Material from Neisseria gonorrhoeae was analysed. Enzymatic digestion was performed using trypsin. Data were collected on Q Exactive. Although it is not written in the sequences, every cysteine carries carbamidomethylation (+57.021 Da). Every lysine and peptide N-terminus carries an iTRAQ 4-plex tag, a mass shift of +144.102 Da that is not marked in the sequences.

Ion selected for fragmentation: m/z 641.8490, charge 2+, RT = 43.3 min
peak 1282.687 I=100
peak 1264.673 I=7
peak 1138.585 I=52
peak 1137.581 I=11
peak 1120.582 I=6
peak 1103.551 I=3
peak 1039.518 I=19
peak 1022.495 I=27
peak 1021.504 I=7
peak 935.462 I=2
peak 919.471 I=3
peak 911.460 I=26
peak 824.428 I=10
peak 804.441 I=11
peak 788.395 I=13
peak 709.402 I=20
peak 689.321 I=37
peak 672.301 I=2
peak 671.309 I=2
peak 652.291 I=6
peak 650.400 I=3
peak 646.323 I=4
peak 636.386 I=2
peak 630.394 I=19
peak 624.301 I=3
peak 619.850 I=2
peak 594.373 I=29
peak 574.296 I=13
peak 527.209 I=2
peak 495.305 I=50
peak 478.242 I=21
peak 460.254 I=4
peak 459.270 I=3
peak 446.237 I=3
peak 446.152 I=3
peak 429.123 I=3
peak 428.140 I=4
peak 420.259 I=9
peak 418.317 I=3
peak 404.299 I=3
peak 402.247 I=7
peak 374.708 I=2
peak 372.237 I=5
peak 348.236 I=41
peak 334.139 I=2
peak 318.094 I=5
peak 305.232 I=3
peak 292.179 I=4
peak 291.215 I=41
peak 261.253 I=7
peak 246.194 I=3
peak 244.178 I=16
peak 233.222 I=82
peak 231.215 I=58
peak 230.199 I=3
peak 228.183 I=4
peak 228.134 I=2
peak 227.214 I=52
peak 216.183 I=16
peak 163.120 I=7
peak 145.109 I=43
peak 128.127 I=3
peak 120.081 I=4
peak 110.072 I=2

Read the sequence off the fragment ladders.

Neutral mass 1281.683 Da (precursor m/z 641.8490, 2+).

y ladder from the C-terminus, baseline water + proton = 19.018:
y1 291.215: +272.197 = K(+144.10)
y2 348.236: +57.021 = G
y3 495.305: +147.069 = F
y4 594.373: +99.068 = V
y5 709.402: +115.029 = D
y6 824.428: +115.026 = D
y7 911.460: +87.032 = S
y8 1039.518: +128.058 = Q
From the last y ion to the whole peptide (MH+): 243.17 = V with the terminal +144.10

b series, read from the N-terminus, starting from a proton (1.007):
b1 244.178: +243.171 = V with the terminal +144.10
b2 372.237: +128.059 = Q
b3 459.270: +87.033 = S
b4 574.296: +115.026 = D
b5 689.321: +115.025 = D
b6 788.395: +99.074 = V
b7 935.462: +147.067 = F
From the last b ion to the whole peptide (MH+, less water): 329.22 = perhaps G + K(+144.10) (order unknown)

So the match is VQSDDVFGK, and its mass works out to 1281.681 Da.

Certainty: 0.99
Peak annotations: 1282.687 (prec), 495.305 (y(3)), 145.109 (intact tag), 348.236 (y(2)), 291.215 (y(1)), 689.321 (b(5)), 594.373 (y(4)), 1022.495 (y(8)-17), 911.460 (y(7)), 709.402 (y(5)), 1039.518 (y(8)), 216.183 (a(1)), 244.178 (b(1)), 574.296 (b(4)), 788.395 (b(6)), 824.428 (y(6)), 1021.504 (y(8)-18), 372.237 (b(2)), 318.094 (int(SDD)), 120.081 (imm(F)), 446.152 (int(QSDD)), 459.270 (b(3)), 671.309 (b(5)-18), 672.301 (b(5)-17), 935.462 (b(7))